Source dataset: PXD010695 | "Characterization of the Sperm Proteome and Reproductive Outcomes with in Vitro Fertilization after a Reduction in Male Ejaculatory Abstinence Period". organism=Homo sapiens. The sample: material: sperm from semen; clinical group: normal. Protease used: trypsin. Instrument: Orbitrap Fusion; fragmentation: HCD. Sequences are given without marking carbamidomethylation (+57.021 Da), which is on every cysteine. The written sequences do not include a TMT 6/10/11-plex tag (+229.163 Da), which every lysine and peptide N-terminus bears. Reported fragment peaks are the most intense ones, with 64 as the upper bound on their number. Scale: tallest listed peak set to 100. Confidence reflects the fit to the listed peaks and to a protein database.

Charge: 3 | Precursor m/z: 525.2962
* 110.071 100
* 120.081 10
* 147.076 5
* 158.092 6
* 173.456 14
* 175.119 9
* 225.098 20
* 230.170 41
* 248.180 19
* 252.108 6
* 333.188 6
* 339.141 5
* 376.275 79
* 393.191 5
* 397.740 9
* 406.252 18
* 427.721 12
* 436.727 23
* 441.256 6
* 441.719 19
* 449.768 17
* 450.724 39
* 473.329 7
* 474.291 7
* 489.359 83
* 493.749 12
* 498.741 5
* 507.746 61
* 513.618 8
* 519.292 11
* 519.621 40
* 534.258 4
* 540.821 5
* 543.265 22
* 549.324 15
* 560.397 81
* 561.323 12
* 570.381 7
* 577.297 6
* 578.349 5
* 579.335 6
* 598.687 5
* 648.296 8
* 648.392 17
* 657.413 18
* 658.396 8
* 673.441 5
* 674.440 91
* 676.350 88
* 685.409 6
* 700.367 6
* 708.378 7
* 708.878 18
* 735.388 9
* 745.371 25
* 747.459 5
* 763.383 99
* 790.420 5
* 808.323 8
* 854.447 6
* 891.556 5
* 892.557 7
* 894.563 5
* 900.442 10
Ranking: {"PFSN[Deamidated]SHNALK": "99%"}
Modifications: deamidation on N4
Error: +0.1 ppm
Protein: Creatine kinase B-type (CKB, P12277)
Taxon: Homo sapiens
Precursor neutral mass: 1572.867 Da
Residues the ladder does not order: P1-F2
Matched peaks: 110.071: Imm-H; 120.081: Imm-F; 225.098: internal SH; 230.170: whole tag; 252.108: internal HN; 339.141: internal SHN; 376.275: y_1; 397.740: y_5-NH3^2; 406.252: y_5^2; 441.256: y_6-NH3^2; 441.719: b_6-H2O^2; 449.768: y_6^2; 450.724: b_6^2; 474.291: b_2; 489.359: y_2; 498.741: b_7-H2O^2; 507.746: b_7^2; 519.292: precursor-H2O^3; 519.621: precursor-NH3^3; 534.258: b_8-H2O^2; 543.265: b_8^2; 560.397: y_3; 561.323: b_3; 657.413: y_4-NH3; 674.440: y_4; 676.350: b_4; 735.388: a_5; 745.371: b_5-H2O; 763.383: b_5; 900.442: b_6